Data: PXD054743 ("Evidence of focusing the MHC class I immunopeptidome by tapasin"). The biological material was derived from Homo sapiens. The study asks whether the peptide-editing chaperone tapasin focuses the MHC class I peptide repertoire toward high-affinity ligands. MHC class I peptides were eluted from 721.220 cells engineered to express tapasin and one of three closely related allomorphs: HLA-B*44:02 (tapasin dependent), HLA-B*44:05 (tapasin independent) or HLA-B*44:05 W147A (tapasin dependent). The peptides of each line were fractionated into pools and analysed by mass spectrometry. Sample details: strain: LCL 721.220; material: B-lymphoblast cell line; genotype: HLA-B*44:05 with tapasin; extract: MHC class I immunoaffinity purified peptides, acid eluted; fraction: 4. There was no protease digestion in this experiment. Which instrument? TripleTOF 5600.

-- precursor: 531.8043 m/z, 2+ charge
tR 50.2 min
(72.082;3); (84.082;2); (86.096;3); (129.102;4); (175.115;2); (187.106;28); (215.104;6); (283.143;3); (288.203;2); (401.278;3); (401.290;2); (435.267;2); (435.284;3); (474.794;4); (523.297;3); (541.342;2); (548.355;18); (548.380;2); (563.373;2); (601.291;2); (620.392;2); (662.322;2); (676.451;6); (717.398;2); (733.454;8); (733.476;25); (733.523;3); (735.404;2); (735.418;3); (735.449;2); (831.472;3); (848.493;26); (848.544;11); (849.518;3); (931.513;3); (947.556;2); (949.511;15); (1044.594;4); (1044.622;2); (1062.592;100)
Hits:
1) DVDGKFIRL (almost certain)
Mods: none
Molecular formula: C48H79N13O14
Calculated monoisotopic mass: 1061.5869 Da
Mass error: +6.7 ppm
Share of listed intensity explained: 74%
Bonds covered: 8 of 8
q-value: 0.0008
Protein match: Lamin-B1 (LMNB1, P20700)
Residues whose order the peaks leave open: none
Peak annotations: 72.082 is V immonium; 84.082 is K-NH3 immonium; 86.096 is L/I immonium; 187.106 is a2; 215.104 is b2; 288.203 is y2; 401.290 is y3; 523.297 is parent-NH3 2+; 548.355 is y4; 662.322 is b6; 676.451 is y5; 733.476 is y6; 831.472 is y7-NH3; 848.493 is y7; 931.513 is b8; 947.556 is y8; 1062.592 is parent